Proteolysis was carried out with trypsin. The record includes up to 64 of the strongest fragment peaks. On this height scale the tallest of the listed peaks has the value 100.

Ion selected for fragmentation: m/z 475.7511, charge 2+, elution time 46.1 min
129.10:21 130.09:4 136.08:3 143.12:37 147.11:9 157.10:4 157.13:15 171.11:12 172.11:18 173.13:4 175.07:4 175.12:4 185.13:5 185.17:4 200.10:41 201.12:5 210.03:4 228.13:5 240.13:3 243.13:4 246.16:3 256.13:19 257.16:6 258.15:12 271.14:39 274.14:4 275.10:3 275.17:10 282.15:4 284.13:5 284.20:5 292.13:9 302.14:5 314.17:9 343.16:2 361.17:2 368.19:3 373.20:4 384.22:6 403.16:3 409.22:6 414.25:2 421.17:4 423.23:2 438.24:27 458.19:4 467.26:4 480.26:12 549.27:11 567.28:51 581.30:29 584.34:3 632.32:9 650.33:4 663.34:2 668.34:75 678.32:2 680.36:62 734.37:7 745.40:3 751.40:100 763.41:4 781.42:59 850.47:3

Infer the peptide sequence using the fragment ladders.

With a charge of 2+, the precursor at m/z 475.7511 amounts to 949.488 Da as a neutral molecule.

y series (read from the C-terminus; start 19.018, water plus a proton):
y1 147.11: +128.09 = K
y2 275.17: +128.06 = Q
y3 438.24: +163.07 = Y
y4 567.28: +129.04 = E
y5 680.36: +113.08 = L/I
y6 751.40: +71.04 = A
y7 850.47: +99.07 = V
MH+ minus the last y ion: 100.02 = G with the terminal +43.01

b series | from N-terminus | start H+ (1.007):
b2 200.10: +199.09 = a gap that could be A + Q
b3 271.14: +71.04 = A
b4 384.22: +113.08 = L/I

Matched to [Carbamyl]-GVAIEYQK, 949.487 Da calc. The ladders do not distinguish L from I.

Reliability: highly likely, 85%
Interpreted peaks: 147.11 [y1]; 275.17 [y2]; 438.24 [y3]; 567.28 [y4]; 680.36 [y5]; 751.40 [y6]; 850.47 [y7]; 200.10 [b2]; 271.14 [b3]; 384.22 [b4]; 129.10 [y1-H2O]; 130.09 [y1-NH3]; 257.16 [y2-H2O]; 258.15 [y2-NH3]; 549.27 [y4-H2O]; 663.34 [y5-NH3]; 734.37 [y6-NH3]; 172.11 [a2]; 143.12 [int. VA-CO]; 157.13 [int. AI-CO]; 171.11 [int. VA]; 185.13 [int. AI]; 243.13 [int. IE]; 284.20 [int. VAI]; 292.13 [int. YQ]; 314.17 [int. AIE]; 403.16 [int. EYQ-H2O]; 421.17 [int. EYQ]; 136.08 [Y immonium]